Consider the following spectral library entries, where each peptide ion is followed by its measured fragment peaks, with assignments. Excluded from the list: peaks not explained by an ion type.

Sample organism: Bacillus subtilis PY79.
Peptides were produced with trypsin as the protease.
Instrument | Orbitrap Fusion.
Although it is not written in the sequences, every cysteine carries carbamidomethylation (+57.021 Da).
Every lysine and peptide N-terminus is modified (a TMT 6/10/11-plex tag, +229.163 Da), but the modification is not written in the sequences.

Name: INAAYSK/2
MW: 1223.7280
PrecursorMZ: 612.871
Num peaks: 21
230.171 71 tag ion
257.125 2 int NAA
315.260 19 a1
343.255 15 b1
376.277 14 y1
429.303 3 a2
457.298 18 b2
463.309 18 y2
500.341 10 a3
528.336 18 b3
571.378 5 a4
599.373 23 b4
626.373 18 y3
697.410 15 y4
734.442 4 a5
762.437 14 b5
768.447 11 y5
849.468 6 b6
865.463 3 y6-NH3
882.490 27 y6
1224.738 100 parent
How sure: 0.99

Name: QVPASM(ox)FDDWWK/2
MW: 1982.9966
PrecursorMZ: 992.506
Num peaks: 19
159.092 7 imm. W
230.170 87 tag ion
256.129 3 int PAS
330.235 32 a1
358.229 100 b1
376.277 35 y1
429.303 25 a2
457.298 43 b2
562.357 20 y2
625.389 7 b4
712.422 5 b5
748.437 25 y3
863.463 10 y4
978.493 4 y5
1125.558 5 y6
1172.582 6 b9-CH4SO
1295.630 4 y8-CH4SO
1463.720 6 y10-CH4SO
1464.723 7 y10-CH4SO iso1
How sure: 0.99

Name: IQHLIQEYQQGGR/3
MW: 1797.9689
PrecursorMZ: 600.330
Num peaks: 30
110.071 30 imm. H
136.076 10 imm. Y
158.093 3 y1-NH3
175.119 6 y1
230.171 14 tag ion
289.163 4 y3
292.130 3 int YQ
315.260 5 a1
343.255 12 b1
400.195 4 y4-NH3
417.222 5 y4
443.319 3 a2
471.314 66 b2
528.254 4 y5-NH3
545.280 5 y5
580.379 36 a3
608.373 100 b3
693.463 10 a4
708.344 18 y6
721.457 22 b4
806.546 3 a5
819.375 3 y7-H2O
834.542 7 b5
837.387 17 y7
947.435 5 y8-H2O
948.423 15 y8-NH3
962.600 3 b6
965.446 30 y8
1078.529 17 y9
1191.612 3 y10
How sure: 0.99